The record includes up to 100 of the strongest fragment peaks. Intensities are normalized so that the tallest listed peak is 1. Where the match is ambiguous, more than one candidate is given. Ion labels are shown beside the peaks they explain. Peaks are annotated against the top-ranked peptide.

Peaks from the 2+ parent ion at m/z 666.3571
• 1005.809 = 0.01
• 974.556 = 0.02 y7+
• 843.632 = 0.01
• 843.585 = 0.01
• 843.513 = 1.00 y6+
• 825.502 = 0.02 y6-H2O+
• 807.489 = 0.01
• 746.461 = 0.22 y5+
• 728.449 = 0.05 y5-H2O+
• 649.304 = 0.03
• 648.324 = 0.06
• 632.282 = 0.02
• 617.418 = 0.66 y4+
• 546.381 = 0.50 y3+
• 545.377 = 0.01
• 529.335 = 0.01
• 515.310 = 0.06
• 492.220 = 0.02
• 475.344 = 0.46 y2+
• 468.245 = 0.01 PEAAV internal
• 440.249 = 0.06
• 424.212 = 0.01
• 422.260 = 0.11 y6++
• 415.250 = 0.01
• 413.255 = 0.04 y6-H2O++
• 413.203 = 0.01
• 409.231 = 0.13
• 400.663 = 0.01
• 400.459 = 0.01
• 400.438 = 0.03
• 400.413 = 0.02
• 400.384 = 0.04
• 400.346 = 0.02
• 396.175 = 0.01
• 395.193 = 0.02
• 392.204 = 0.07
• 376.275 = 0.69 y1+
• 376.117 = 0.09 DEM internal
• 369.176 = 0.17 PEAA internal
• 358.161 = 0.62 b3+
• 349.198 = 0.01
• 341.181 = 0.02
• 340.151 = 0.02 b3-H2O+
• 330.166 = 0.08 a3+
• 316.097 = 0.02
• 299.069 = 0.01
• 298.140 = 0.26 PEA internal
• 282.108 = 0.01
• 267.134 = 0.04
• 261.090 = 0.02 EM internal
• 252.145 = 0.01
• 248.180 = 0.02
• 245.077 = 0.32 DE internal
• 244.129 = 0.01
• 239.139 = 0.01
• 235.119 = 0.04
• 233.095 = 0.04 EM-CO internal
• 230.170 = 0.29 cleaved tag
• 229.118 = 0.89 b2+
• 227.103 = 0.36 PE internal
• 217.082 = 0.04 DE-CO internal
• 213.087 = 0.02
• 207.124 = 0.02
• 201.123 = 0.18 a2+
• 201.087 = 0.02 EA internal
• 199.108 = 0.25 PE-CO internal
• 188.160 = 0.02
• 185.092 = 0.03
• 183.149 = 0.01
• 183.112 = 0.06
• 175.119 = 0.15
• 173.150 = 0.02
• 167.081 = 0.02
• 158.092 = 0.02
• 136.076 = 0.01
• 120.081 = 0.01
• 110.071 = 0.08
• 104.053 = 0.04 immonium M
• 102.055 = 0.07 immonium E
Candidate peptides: {"IDEMPEAAVK[+229.1629]": 0.99}
PTMs: a TMT 6/10/11-plex tag on K10; Formula: C55[13C]4H99N12[15N]O19S; Calculated mass: 1330.7005 Da; Matched intensity: 84%; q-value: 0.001; Source protein: Hepatoma-derived growth factor (Hdgf, Q8VHK7); Observed mass: 1330.700 Da

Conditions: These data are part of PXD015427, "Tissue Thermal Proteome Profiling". Sample from Rattus norvegicus. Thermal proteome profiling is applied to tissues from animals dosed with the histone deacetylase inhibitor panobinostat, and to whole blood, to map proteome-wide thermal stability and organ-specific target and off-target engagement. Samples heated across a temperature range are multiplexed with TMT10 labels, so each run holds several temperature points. Digestion was done with trypsin. MS2 spectra: HCD, acquired on Q Exactive.